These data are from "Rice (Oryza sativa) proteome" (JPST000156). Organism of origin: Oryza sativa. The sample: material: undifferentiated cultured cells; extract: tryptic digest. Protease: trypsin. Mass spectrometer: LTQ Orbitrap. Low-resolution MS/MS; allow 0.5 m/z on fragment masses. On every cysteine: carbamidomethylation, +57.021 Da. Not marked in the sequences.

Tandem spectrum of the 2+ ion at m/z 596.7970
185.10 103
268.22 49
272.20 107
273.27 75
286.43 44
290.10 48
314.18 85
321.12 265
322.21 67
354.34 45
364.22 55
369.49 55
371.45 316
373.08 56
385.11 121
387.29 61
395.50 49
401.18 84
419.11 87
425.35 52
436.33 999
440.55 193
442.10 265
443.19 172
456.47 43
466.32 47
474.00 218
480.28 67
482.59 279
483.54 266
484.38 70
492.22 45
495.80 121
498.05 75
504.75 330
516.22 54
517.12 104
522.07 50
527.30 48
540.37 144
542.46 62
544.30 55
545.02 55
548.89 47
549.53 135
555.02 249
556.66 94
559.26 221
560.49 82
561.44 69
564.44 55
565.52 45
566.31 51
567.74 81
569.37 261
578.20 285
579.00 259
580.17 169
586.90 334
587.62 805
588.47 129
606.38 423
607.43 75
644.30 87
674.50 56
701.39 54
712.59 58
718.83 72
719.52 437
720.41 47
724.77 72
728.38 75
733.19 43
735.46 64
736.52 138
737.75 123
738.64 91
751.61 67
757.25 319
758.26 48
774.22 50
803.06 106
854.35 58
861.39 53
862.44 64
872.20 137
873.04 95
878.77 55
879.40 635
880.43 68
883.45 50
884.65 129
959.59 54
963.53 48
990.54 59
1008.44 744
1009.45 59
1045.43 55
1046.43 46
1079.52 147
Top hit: LAECLGLDSSK - 0.99
Mods: only the fixed ones
Chemical formula: C49H85N13O19S
Monoisotopic mass: 1191.5805 Da
Backbone bonds with an ion: 9 of 10
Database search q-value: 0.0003
Neutral mass: 1191.579 Da
Residues the ladder does not order: S10-K11
Ion assignments:
* 185.10 = b2+
* 314.18 = b3+
* 321.12 = y3+
* 419.11 = y4-NH3+
* 436.33 = y4+
* 474.00 = b4+
* 504.75 = y9++
* 540.37 = y10++
* 569.37 = b5-H2O+
* 587.62 = precursor-H2O++
* 606.38 = y6+
* 607.43 = y6+ 13C
* 644.30 = b6+
* 701.39 = y7-H2O+
* 719.52 = y7+
* 720.41 = y7+ 13C
* 757.25 = b7+
* 758.26 = b7+ 13C
* 854.35 = b8-H2O+
* 861.39 = y8-H2O+
* 862.44 = y8-NH3+
* 872.20 = b8+
* 873.04 = b8+ 13C
* 879.40 = y8+
* 880.43 = y8+ 13C
* 959.59 = b9+
* 1008.44 = y9+
* 1009.45 = y9+ 13C
* 1079.52 = y10+